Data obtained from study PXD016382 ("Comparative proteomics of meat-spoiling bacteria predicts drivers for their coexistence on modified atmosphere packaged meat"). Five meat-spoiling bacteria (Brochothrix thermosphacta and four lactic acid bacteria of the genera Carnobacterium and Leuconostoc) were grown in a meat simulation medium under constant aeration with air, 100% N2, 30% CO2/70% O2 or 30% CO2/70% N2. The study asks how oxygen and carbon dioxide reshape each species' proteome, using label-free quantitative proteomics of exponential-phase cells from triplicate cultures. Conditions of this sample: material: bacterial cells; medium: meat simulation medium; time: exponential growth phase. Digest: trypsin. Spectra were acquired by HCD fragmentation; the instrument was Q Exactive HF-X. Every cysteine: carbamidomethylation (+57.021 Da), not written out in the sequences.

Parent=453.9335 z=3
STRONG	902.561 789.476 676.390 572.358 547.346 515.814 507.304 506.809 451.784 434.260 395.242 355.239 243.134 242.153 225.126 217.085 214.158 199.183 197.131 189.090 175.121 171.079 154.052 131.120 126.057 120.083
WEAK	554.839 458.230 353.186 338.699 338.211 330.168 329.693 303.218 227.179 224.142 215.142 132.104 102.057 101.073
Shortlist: {"SELQIIELMKR": "99%"}
Modified residues: none
Elemental formula: C59H106N16O18S
Error: +14.3 ppm
Explained intensity: 80%
Neutral mass: 1358.779 Da
Order not fixed by the main ion series: S1-E2
Peak assignments: a2 = 189.090, b2 = 217.085, int. LQ = 242.153, y6 = 789.476, y5 = 676.390, y8-NH3++ = 507.304, y7 = 902.561, y8-H2O++ = 506.809, y4 = 547.346, y9++ = 572.358, y7++ = 451.784, y1 = 175.121, y6++ = 395.242, y3 = 434.260, int. II-CO = 199.183, int. LQ-CO = 214.158, int. LQI = 355.239, y8++ = 515.814, Imm-E = 102.057, y2 = 303.218, int. II = 227.179, y5-H2O++ = 329.693, y5++ = 338.699, Imm-Q = 101.073, b3 = 330.168, b4 = 458.230